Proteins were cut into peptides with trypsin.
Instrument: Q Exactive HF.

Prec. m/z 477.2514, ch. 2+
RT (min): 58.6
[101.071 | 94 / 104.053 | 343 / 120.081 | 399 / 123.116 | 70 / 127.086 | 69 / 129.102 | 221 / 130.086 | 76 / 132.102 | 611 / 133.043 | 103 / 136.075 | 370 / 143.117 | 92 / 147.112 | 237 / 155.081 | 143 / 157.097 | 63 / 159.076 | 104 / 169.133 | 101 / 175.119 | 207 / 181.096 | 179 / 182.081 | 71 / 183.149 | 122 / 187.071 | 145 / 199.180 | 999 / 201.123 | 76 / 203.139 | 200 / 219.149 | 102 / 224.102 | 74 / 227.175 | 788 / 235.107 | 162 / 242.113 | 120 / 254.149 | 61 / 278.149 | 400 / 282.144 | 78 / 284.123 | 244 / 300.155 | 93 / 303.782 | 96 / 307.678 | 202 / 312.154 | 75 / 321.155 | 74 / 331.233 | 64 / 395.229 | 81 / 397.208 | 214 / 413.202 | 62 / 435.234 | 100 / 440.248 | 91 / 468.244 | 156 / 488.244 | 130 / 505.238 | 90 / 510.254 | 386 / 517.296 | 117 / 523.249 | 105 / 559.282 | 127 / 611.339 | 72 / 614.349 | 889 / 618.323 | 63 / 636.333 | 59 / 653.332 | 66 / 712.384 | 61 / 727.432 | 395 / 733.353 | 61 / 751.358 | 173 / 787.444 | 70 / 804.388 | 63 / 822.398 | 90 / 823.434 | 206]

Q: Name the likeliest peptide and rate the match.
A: GPSPPSLDAL [99%]

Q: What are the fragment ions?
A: y(1) 132.102; y(2) 203.139; y(7) 712.384; b(2) 155.081; b(3) 242.113; b(6) 523.249; b(7) 636.333; b(8) 751.358; b(9) 822.398; y(3)-H2O 300.155; b(3)-H2O 224.102; b(4)-H2O 321.155; b(6)-H2O 505.238; b(7)-H2O 618.323; b(8)-H2O 733.353; b(9)-H2O 804.388; a(2) 127.086; precursor-H2O(2+) 468.244

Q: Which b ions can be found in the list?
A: b2, b3, b6, b7, b8 and b9.